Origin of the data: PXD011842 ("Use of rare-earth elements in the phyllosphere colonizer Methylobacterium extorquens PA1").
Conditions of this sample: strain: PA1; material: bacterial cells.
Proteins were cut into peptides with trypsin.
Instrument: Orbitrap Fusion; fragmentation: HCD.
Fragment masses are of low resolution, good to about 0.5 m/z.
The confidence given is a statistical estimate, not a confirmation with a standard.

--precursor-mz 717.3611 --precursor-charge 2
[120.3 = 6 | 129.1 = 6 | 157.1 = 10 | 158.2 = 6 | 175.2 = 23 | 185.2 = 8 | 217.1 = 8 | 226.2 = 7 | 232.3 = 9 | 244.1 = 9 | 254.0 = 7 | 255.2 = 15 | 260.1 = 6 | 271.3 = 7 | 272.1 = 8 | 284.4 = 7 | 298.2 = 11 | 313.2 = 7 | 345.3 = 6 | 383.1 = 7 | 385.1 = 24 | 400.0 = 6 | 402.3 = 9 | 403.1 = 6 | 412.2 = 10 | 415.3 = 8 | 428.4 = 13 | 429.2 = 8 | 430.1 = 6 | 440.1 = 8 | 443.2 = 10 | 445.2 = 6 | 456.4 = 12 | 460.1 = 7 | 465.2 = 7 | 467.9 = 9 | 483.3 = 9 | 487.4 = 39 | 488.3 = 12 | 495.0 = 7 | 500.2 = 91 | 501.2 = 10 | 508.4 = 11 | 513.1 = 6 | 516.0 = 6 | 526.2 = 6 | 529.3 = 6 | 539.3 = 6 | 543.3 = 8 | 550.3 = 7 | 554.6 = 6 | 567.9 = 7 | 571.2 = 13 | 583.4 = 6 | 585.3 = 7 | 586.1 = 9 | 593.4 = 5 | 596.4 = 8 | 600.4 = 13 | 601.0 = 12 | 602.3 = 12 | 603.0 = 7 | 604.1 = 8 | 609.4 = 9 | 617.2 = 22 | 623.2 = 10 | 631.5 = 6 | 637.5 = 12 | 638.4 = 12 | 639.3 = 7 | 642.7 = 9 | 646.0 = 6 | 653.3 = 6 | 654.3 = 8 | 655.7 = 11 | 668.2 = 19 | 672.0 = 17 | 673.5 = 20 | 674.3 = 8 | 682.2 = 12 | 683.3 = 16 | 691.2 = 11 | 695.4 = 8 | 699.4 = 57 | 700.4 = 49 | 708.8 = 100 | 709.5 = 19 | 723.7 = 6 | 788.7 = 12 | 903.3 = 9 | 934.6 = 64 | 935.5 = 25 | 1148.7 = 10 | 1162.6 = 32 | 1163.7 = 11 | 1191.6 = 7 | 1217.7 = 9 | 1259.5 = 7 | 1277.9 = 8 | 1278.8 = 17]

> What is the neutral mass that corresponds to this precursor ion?
1432.708 Da, where the mass equals 2 times (m/z − 1.00728).

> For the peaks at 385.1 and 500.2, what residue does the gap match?
Gap 115.1: aspartate (D), residue mass 115.0.

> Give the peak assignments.
129.1 a1
157.1 y1-H2O
175.2 y1
255.2 y2-NH3
272.1 y2
385.1 b3
467.9 y8++
483.3 b4-NH3
500.2 b4
501.2 b4 isotope
609.4 y5-H2O
708.8 precursor-H2O++
934.6 y8
1148.7 y10
1162.6 b10
1163.7 b10 isotope

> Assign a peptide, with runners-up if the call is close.
- REVDYGSQVQPR - 0.99